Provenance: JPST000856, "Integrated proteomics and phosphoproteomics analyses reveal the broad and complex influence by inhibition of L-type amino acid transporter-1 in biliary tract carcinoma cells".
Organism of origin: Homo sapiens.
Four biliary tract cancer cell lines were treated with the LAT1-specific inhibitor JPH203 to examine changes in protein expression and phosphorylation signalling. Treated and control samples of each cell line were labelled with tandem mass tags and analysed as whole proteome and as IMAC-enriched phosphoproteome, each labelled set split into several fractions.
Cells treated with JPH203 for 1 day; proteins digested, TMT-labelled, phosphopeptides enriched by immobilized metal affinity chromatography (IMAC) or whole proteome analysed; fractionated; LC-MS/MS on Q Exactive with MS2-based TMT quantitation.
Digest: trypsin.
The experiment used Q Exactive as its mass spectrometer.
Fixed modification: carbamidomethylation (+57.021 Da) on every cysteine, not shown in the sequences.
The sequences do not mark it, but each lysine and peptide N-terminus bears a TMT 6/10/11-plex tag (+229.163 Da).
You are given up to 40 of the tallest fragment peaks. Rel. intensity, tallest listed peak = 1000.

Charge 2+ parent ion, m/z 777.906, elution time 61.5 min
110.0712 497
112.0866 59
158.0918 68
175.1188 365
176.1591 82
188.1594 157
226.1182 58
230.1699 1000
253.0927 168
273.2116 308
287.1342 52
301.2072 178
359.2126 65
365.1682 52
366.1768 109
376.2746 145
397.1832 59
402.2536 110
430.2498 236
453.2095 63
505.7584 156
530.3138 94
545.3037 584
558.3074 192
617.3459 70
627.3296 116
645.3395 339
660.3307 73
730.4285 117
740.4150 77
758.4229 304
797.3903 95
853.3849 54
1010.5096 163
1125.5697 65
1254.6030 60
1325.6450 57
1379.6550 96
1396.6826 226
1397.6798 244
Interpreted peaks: y1 +R 175.12, y4 +LQE 545.30, y5 +D 660.33, y6 +H 797.39, y9 +QSL 1125.57, y10 +E 1254.60, b1 +A 301.21, b2 +E 430.25, b3 +Q 558.31, b4 +S 645.34, b5 +L 758.42, b7 +HD 1010.51, b7++ 505.76, y1-NH3 158.09, y2-NH3 287.13, b4-H2O 627.33, b5-H2O 740.42, a1 273.21, a2 402.25, a3 530.31, a4 617.35, a5 730.43, int HD 253.09, int LHD 366.18, int SLHD 453.21, imm(H) 110.07, imm(R-NH3) 112.09, intact tag 230.17
Proposed peptide: AEQSLHDLQER
Confidence: secure
Modifications: only the fixed ones
Molecular formula: C62[13C]4H108N19[15N]O23
Calculated mass: 1553.8001 Da
Share of listed intensity explained: 82%
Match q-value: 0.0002
Protein match: Stromal interaction molecule 1 (STIM1, Q13586)
Location: 254-264
Precursor neutral mass: 1553.797 Da
Order not fixed by the main ion series: L8-E10